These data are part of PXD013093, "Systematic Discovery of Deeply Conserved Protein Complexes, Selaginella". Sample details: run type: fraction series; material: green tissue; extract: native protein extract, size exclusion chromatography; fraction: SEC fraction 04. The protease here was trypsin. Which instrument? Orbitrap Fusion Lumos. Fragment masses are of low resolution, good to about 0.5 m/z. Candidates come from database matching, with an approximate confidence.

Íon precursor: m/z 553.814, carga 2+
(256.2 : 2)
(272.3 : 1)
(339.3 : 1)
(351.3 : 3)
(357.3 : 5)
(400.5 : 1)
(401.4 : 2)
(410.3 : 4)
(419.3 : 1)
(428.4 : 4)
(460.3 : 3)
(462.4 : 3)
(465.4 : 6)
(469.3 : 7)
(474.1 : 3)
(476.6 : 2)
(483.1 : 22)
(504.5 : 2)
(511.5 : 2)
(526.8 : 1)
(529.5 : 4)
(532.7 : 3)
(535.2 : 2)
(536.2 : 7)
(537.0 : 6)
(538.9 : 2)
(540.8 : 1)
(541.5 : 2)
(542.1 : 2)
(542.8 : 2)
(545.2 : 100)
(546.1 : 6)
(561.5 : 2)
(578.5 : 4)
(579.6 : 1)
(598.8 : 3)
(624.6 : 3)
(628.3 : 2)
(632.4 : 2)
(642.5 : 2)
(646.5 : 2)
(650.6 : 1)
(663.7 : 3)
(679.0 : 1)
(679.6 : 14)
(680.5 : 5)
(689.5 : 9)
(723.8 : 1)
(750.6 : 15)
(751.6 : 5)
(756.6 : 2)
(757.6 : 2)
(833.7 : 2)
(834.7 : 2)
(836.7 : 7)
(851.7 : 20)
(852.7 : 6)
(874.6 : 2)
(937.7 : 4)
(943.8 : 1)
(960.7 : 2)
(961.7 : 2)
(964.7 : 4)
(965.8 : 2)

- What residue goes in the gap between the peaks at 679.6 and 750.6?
  The two peaks differ by 71.0; this matches alanine (A), residue mass 71.0.

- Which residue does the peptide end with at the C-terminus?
  Lysine, K.

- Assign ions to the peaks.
  351.3 is y3, 465.4 is y4, 578.5 is y5, 679.6 is y6, 750.6 is y7, 851.7 is y8, 964.7 is y9, 483.1 is y9²⁺, 256.2 is b3, 357.3 is b4, 428.4 is b5, 529.5 is b6, 642.5 is b7, 756.6 is b8, 960.7 is b10, 561.5 is y5-NH3, 410.3 is b5-H2O, 624.6 is b7-H2O, 545.2 is parent-H2O²⁺, 579.6 is y5 13C, 680.5 is y6 13C, 751.6 is y7 13C, 852.7 is y8 13C, 961.7 is b10 13C, 965.8 is y9 13C

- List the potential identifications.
  AALTATLNGFK, 99%

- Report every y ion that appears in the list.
  y3, y4, y5, y6, y7, y8 and y9.

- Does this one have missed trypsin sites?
  Count: 0.